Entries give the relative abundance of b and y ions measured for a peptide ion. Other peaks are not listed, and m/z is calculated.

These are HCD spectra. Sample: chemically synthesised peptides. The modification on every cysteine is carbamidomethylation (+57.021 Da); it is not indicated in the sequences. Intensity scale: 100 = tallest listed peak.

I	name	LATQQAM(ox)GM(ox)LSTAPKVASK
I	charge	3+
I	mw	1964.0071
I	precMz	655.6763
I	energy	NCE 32
mz intensity assignment
147.113 18 y1
185.128 80 b2
234.145 22 y2
286.176 19 b3
305.182 39 y3
315.203 16 y6++
350.721 7 y7++
404.250 23 y4
414.235 7 b4
444.761 13 y9++
501.303 16 y10++
532.345 4 y5
542.293 11 b5
603.332 25 y12++
613.330 6 b6
629.398 100 y6
676.849 27 y13++
700.435 40 y7
712.368 60 y14++
776.397 32 y15++
801.483 48 y8
817.387 11 b8
840.426 6 y16++
888.515 68 y9
890.950 19 y17++
926.469 11 y18++
964.423 9 b9
1001.599 28 y10
1205.656 11 y12
1352.691 6 y13

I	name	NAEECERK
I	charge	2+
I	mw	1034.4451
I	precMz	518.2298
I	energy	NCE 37
mz intensity assignment
147.113 13 y1
186.087 44 b2
296.647 4 y4++
303.214 22 y2
315.130 17 b3
361.169 8 y5++
425.690 14 y6++
432.257 15 y3
461.208 26 y7++
592.287 53 y4
721.330 82 y5
850.372 100 y6
889.347 1 b7
921.409 20 y7

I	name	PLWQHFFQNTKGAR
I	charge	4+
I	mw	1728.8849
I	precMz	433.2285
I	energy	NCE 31
mz intensity assignment
175.119 19 y1
211.144 27 b2
216.140 4 y4++
246.156 5 y2
266.664 9 y5++
303.178 100 y3
323.685 6 y6++
331.674 14 b5++
387.714 16 y7++
397.223 12 b3
402.544 29 y10+++
405.208 8 b6++
431.272 50 y4
445.230 3 y11+++
461.249 50 y8++
478.742 5 b7++
495.586 7 b12+++
507.257 38 y12+++
525.282 13 b4
532.320 26 y5
534.783 69 y9++
542.772 6 b8++
544.951 40 y13+++
599.793 3 b9++
603.312 86 y10++
646.363 45 y6
650.317 9 b10++
662.341 13 b5
667.342 12 y11++
742.875 1 b12++
760.381 8 y12++
774.422 27 y7
809.409 4 b6
921.490 25 y8
956.478 4 b7
1068.558 16 y9
1084.536 1 b8
1205.617 1 y10